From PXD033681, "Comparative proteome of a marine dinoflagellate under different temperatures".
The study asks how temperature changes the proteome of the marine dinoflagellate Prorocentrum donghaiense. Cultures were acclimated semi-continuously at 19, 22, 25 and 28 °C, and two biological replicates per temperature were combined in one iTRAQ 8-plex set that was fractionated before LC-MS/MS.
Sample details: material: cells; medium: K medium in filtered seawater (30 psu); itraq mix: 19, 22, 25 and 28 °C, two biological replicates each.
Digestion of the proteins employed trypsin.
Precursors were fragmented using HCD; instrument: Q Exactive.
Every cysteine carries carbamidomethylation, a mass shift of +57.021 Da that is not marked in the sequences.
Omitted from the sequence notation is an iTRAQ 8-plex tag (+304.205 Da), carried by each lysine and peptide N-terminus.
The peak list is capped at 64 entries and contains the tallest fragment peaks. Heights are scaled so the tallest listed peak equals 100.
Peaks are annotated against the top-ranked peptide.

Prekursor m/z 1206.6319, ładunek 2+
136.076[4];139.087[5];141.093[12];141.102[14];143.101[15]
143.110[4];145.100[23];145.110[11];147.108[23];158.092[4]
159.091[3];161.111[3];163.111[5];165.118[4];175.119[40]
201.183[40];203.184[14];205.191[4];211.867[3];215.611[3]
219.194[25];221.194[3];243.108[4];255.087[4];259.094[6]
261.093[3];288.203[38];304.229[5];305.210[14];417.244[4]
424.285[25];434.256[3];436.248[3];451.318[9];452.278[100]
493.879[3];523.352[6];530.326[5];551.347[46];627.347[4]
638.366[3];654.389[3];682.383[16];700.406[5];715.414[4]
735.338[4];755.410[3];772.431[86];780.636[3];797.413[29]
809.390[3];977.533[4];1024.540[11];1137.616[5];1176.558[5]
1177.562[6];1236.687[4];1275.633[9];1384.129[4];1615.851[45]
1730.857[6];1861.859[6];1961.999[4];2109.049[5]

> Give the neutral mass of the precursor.
Subtract 1.00728 from the m/z and multiply the result by 2: 2411.249 Da.

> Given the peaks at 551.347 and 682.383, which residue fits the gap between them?
Between the peaks lies a gap of 131.036, matching methionine (M), for which the residue mass is 131.040.

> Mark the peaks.
158.092 y1-NH3, 175.119 y1, 243.108 internal GAN, 288.203 y2, 305.210 cleaved tag, 417.244 y3, 424.285 a1, 452.278 b1, 523.352 a2, 530.326 y4, 551.347 b2, 627.347 y5-NH3, 654.389 a3, 682.383 b3, 715.414 y6, 755.410 y7-NH3, 772.431 y7, 797.413 b4, 1024.540 b7, 1137.616 b8, 1176.558 y11, 1177.562 y11 isotope, 1236.687 b9, 1275.633 y12, 1615.851 y16, 1730.857 y17

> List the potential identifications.
FVMN(+0.98)GGLIVGTMDGANIEIR, secure, 99%

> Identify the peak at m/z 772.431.
m/z 772.431 represents y7, namely the last 7 residues (GANIEIR), charge 1+.

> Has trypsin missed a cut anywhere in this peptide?
Zero missed sites.